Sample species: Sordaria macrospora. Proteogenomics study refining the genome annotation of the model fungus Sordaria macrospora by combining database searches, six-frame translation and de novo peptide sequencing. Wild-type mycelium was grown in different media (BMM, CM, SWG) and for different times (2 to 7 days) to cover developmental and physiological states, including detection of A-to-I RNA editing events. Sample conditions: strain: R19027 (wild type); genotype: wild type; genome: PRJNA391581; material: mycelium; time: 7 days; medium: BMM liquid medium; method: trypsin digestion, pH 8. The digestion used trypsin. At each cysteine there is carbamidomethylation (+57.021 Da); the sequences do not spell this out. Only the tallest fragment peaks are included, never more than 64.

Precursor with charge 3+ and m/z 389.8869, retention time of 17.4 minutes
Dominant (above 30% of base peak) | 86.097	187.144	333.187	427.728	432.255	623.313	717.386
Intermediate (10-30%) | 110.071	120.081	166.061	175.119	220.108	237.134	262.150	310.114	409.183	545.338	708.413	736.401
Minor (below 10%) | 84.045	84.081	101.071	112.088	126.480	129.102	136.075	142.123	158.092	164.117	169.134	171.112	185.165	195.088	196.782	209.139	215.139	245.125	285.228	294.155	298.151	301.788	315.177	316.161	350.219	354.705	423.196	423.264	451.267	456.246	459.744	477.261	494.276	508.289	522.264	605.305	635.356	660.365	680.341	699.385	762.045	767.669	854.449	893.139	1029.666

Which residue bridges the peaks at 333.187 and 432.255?
The match is valine (V): gap 99.068, residue mass 99.068.

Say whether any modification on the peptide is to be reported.
Yes; deamidation on N6.

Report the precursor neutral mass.
1166.639 Da, where the mass equals 3 times (m/z − 1.00728).

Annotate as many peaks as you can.
y1 +R (175.119), y2 +S (262.150), y3 +A (333.187), y4 +V (432.255), y5 +I (545.338), y6 +N[+0.9840] (660.365), y7 +G (717.386), y8 +H (854.449), y8++ (427.728), y9++ +V (477.261), b2 +TI (215.139), b4 +VH (451.267), b5 +G (508.289), b6 +N[+0.9840] (623.313), b7 +I (736.401), y1-NH3 (158.092), y2-NH3 (245.125), y3-H2O (315.177), y3-NH3 (316.161), y7-H2O (699.385), b6-H2O (605.305), a2 (187.144), internal VA (171.112), internal HG (195.088), internal VH-CO (209.139), internal VH (237.134), internal VHG (294.155), internal HGN[+0.9840] (310.114), internal IVH (350.219), internal VHGN[+0.9840] (409.183), internal HGN[+0.9840]I (423.196), immonium L/I (86.097), immonium H (110.071), immonium R-NH3 (112.088)

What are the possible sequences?
- TIVHGN[+0.9840]IVASR, very high, 99%